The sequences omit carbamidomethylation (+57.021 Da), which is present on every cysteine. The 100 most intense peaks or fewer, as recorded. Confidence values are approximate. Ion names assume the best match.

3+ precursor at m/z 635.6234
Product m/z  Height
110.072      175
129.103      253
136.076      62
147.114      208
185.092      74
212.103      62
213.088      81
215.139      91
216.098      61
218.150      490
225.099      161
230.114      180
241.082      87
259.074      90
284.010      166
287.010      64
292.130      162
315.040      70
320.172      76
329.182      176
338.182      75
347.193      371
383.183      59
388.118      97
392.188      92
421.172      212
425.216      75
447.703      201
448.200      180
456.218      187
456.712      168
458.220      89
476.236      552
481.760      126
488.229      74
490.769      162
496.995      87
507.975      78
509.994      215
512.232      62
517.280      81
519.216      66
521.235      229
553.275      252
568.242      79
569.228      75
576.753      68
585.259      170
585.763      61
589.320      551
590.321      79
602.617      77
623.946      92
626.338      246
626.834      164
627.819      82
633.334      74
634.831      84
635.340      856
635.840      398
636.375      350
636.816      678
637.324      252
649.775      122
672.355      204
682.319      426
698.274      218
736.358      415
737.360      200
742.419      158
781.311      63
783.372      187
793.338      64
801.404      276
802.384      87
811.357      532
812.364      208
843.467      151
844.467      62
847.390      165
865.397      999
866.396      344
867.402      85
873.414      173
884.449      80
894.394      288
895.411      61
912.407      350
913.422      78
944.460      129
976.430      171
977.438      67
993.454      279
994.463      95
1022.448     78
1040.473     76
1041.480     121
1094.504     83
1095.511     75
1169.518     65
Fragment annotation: 147.114 -> y1, 218.150 -> y2, 347.193 -> y3, 476.236 -> y4, 589.320 -> y5, 736.358 -> y6, 865.397 -> y7, 993.454 -> y8, 1094.504 -> y9, 338.182 -> b3, 425.216 -> b4, 553.275 -> b5, 682.319 -> b6, 811.357 -> b7, 912.407 -> b8, 456.712 -> b8++, 1040.473 -> b9, 1169.518 -> b10, 585.259 -> b10++, 129.103 -> y1-H2O, 329.182 -> y3-H2O, 458.220 -> y4-H2O, 672.355 -> y6-CH4SO, 801.404 -> y7-CH4SO, 847.390 -> y7-H2O, 976.430 -> y8-NH3, 488.229 -> y8-H2O++, 320.172 -> b3-H2O, 793.338 -> b7-H2O, 894.394 -> b8-H2O, 447.703 -> b8-H2O++, 1022.448 -> b9-H2O, 512.232 -> b9-NH3++, 576.753 -> b10-NH3++, 649.775 -> b11-H2O++, 212.103 -> int TQ-H2O, 216.098 -> int SQ, 225.099 -> int SH, 230.114 -> int TQ, 519.216 -> int EM(ox)LE, 110.072 -> imm(H), 585.763 -> b10++ isotope, 590.321 -> y5 isotope, 737.360 -> y6 isotope, 812.364 -> b7 isotope, 866.396 -> y7 isotope, 867.402 -> y7 2nd isotope, 977.438 -> y8-NH3 isotope, 994.463 -> y8 isotope, 1095.511 -> y9 isotope
Top candidate: ISHSQEETQEM(ox)LEEAK
Confidence in the match: very strong
PTMs: oxidation on M11
Molecular formula: C77H125N21O33S
Monoisotopic mass: 1903.8469 Da
Mass error: +0.8 ppm
Share of listed intensity explained: 57%
Bond coverage: 13 of 15
Neutral mass: 1903.848 Da

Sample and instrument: The analysed material came from Homo sapiens. For these spectra the fragmentation method was HCD.